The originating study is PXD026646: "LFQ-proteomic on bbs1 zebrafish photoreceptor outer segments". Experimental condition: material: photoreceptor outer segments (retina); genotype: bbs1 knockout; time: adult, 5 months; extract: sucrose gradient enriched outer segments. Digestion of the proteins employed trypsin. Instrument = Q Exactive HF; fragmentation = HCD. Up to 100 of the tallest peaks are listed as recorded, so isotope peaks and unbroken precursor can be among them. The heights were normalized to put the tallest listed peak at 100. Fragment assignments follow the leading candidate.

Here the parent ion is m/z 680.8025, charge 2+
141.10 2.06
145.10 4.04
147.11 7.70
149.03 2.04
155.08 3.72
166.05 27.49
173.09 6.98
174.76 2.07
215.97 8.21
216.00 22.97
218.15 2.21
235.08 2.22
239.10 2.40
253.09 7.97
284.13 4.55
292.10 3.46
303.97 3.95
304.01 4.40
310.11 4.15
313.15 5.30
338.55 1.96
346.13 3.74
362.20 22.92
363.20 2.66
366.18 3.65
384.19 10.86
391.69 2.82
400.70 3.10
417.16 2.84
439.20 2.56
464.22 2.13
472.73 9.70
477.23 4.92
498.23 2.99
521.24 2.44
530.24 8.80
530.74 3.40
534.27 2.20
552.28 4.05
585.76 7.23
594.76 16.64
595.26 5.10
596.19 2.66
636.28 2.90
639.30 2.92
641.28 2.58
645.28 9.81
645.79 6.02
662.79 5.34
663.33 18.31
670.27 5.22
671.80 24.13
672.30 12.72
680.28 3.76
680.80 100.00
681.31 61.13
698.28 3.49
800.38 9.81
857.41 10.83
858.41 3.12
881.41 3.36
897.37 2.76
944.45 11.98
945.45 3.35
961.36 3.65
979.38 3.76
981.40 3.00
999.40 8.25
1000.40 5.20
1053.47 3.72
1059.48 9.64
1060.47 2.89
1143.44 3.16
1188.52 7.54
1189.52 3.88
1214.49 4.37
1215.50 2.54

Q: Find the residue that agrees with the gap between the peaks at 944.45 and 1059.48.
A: Delta = 115.03; match: aspartate (D) (residue mass 115.03).

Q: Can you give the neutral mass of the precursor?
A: A neutral mass of 1359.590 Da follows from (m/z − 1.00728) × 2.

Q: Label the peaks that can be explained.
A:
145.10  a2
147.11  y1
155.08  b2-H2O
173.09  b2
218.15  y2
284.13  b3-H2O
346.13  int. TED
362.20  y4
363.20  y4 M+1
391.69  y8-H2O^2
400.70  y8^2
417.16  b4
439.20  int. HSVD
464.22  y10-NH3^2
472.73  y10^2
477.23  y5
521.24  y11-H2O^2
530.24  y11^2
530.74  y11^2 M+1
585.76  y12-H2O^2
594.76  y12^2
595.26  y12^2 M+1
636.28  y13-H2O^2
645.28  y13^2
645.79  y13^2 M+1
663.33  y7
671.80  prec-H2O^2
672.30  prec-H2O^2 M+1
680.80  prec^2
681.31  prec^2 M+1
698.28  b7
800.38  y8
857.41  y9
858.41  y9 M+1
944.45  y10
945.45  y10 M+1
981.40  b10-H2O
999.40  b10
1000.40  b10 M+1
1059.48  y11
1060.47  y11 M+1
1143.44  b12
1188.52  y12
1189.52  y12 M+1
1214.49  b13
1215.50  b13 M+1

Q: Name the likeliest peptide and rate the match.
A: ATEDSGHSVDSGAK
P(correct): 0.99

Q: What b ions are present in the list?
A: b2, b4, b7, b10, b12 and b13.